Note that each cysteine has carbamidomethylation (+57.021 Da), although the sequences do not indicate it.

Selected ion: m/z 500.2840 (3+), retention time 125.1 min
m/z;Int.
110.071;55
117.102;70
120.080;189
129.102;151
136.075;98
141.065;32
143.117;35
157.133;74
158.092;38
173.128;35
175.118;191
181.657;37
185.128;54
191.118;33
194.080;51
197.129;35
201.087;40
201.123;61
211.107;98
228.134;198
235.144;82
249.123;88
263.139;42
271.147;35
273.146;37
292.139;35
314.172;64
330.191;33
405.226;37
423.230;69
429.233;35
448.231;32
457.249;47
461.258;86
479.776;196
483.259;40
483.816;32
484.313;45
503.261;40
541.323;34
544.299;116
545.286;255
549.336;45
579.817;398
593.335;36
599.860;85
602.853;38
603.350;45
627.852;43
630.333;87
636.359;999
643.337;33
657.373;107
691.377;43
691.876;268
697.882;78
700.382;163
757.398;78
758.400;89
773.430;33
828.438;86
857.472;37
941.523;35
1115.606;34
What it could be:
1. VQLAELASELNRR [firm, 99%]
PTMs: none
Precursor error: +2.6 ppm
Intensity explained: 56%
Cleavages seen: 7 of 12
Organism: Mycobacterium tuberculosis
Order not fixed by the main ion series: A7-R12
Matched peaks:
157.133,internal LA-CO
158.092,y1-NH3
175.118,y1
185.128,internal LA
201.087,internal AE
211.107,b2-NH3
228.134,b2
314.172,internal LAE
423.230,y7^2
479.776,y8^2
541.323,y4-NH3
544.299,y9^2
579.817,y10^2
627.852,y11-NH3^2
636.359,y11^2
691.377,y12-H2O^2
691.876,y12-NH3^2
700.382,y12^2
757.398,y6-NH3
828.438,y7-NH3
941.523,y8-NH3

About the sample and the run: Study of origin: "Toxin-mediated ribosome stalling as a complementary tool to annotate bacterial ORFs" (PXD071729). The sample under study is from Mycobacterium tuberculosis H37Rv. Protease: trypsin. Run on Orbitrap Eclipse.